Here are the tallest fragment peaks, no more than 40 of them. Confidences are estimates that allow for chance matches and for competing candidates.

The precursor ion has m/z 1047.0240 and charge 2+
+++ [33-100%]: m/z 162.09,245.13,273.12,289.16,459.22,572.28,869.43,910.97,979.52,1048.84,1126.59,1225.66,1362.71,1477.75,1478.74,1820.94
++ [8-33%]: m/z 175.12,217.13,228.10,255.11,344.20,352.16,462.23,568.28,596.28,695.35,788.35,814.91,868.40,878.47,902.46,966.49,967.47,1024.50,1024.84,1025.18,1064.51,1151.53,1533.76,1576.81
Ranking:
1. [+57.0215]-SQPFVDHVFTFTILDNR | 55%
Neutral mass: 2092.033 Da
Fragment assignments: [(175.12, "y(1)"), (245.13, "a(2)"), (255.11, "b(2)-H2O"), (273.12, "b(2)"), (289.16, "y(2)"), (344.20, "int. PFV"), (352.16, "b(3)-H2O"), (459.22, "int. PFVD"), (596.28, "int. PFVDH"), (695.35, "int. PFVDHV"), (868.40, "b(7)"), (878.47, "y(7)"), (902.46, "y(15)-NH3++"), (910.97, "y(15)++"), (966.49, "y(16)-NH3++"), (967.47, "b(8)"), (979.52, "y(8)"), (1126.59, "y(9)"), (1225.66, "y(10)"), (1362.71, "y(11)"), (1477.75, "y(12)"), (1478.74, "y(12) 13C"), (1576.81, "y(13)"), (1820.94, "y(15)")]

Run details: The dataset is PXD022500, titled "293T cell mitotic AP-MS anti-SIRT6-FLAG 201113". Species of origin: Homo sapiens. The study asks how SIRT6 and the anaphase-promoting complex (APC/C) regulate each other during mitosis. HEK293T cells stably expressing FLAG-tagged SIRT6 or an empty vector were arrested in mitosis with paclitaxel, and anti-FLAG immunoprecipitates were analysed by affinity purification mass spectrometry to find SIRT6 interaction partners. Recorded for this sample: strain: HEK293T; material: cells; treatment: paclitaxel (mitotic arrest); time: mitosis; medium: DMEM with 10% fetal bovine serum; extract: anti-FLAG immunoprecipitation, in-gel digest. Peptides were generated by digestion with trypsin. Instrument used: Q Exactive HF. Fragmentation used: HCD.